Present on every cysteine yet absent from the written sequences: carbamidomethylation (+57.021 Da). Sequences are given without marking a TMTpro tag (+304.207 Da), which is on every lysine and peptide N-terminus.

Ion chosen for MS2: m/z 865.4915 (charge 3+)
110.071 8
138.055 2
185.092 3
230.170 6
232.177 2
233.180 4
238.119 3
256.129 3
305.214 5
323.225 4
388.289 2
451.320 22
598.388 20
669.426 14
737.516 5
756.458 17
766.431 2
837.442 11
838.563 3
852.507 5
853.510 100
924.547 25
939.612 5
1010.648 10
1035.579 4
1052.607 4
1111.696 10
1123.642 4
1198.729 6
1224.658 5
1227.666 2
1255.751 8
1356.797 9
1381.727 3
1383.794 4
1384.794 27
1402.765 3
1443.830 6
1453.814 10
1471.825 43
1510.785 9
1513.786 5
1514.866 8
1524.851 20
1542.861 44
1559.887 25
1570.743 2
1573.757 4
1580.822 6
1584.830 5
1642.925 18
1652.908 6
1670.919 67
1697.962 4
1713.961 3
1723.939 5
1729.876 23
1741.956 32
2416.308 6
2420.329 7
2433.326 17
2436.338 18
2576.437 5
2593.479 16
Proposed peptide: KTTATSGESAQAPSAFK, 99%
Modified residues: only the fixed ones
Formula: C95[13C]21H191N23[15N]6O36
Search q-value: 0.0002
Species: Rattus norvegicus
Neutral mass: 2593.453 Da
Stretches of unproven order: none
Assignments:
int PS	185.092
int APS-18	238.119
int APS	256.129
cleaved tag	305.214
y(1)	451.320
y(2)	598.388
y(3)	669.426
b(1)	737.516
y(4)	756.458
b(2)	838.563
y(5)	853.510
y(6)	924.547
b(3)	939.612
b(4)	1010.648
y(7)-17	1035.579
y(7)	1052.607
b(5)	1111.696
y(8)	1123.642
b(6)	1198.729
b(7)	1255.751
a(8)	1356.797
b(8)	1384.794
a(9)	1443.830
b(9)-18	1453.814
b(9)	1471.825
a(10)	1514.866
b(10)-18	1524.851
b(10)	1542.861
y(13)	1584.830
a(11)	1642.925
b(11)-18	1652.908
b(11)	1670.919
a(12)	1713.961
b(12)-18	1723.939
b(12)	1741.956

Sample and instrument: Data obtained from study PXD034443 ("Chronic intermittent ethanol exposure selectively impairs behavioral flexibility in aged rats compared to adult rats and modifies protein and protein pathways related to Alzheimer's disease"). The sample material stems from Rattus norvegicus. Recorded for this sample: material: hippocampus; time: aged (70 weeks old at start); tmt mix: ethanol gavage and water gavage rats; fraction: 11. Digestion enzyme: trypsin. The instrument in this experiment was Q Exactive HF.